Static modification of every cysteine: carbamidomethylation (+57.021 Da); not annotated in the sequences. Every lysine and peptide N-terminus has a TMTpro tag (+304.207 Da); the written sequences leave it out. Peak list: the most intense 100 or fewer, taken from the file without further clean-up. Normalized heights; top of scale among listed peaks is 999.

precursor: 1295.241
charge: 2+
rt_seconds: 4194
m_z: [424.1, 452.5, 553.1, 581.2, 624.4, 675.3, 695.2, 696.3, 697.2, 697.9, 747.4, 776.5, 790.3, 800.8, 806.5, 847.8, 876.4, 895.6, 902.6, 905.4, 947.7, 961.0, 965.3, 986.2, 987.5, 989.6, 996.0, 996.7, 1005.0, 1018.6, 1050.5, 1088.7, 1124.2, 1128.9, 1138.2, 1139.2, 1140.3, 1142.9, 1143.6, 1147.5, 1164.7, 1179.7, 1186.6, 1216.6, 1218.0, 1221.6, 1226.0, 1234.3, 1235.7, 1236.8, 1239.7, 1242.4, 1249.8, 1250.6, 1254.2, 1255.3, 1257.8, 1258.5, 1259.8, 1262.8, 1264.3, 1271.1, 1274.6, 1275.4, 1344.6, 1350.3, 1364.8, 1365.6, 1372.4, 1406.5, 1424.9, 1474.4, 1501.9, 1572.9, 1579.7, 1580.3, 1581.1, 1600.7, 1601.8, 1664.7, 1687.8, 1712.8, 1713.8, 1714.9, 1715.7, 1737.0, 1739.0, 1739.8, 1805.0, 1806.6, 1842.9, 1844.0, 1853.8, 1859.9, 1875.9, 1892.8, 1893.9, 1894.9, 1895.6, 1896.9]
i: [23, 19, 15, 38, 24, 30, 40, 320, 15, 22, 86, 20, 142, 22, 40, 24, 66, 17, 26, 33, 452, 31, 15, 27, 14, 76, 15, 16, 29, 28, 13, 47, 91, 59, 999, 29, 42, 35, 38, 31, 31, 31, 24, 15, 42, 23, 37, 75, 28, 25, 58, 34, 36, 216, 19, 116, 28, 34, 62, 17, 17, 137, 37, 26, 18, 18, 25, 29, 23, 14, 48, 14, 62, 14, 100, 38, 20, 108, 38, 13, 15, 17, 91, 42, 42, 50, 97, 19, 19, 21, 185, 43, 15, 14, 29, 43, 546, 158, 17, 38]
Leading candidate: FEDPKFEVIEKPQA
Match probability: 0.99
Also possible: none close
Modifications: only the fixed ones
Chemical formula: C102[13C]21H192N20[15N]6O33
Calculated mass: 2588.4672 Da
Source protein: ATP synthase peripheral stalk subunit F6, mitochondrial (ATP5PF, P18859)
Position in protein: 95-108
Protein's organism: Homo sapiens
Observed mass: 2588.467 Da
Matched peaks: {"747.4": "y4", "876.4": "y5", "989.6": "y6", "1088.7": "y7", "1364.8": "y9", "1893.9": "y11", "947.7": "y11^2+", "1005.0": "y12^2+", "581.2": "b2", "696.3": "b3", "1501.9": "b7", "1600.7": "b8", "1713.8": "b9", "1842.9": "b10", "1138.2": "b11^2+", "1250.6": "b13^2+", "1875.9": "y11-H2O", "424.1": "a1", "697.2": "b3 isotope", "1601.8": "b8 isotope", "1714.9": "b9 isotope", "1844.0": "b10 isotope", "1894.9": "y11 isotope"}

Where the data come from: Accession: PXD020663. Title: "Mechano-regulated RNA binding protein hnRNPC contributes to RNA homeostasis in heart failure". organism=Homo sapiens. Peptides were produced with trypsin as the protease. Fragmentation by CID; spectra measured on Orbitrap Fusion Lumos. The fragment scans are low resolution (about ±0.5 m/z).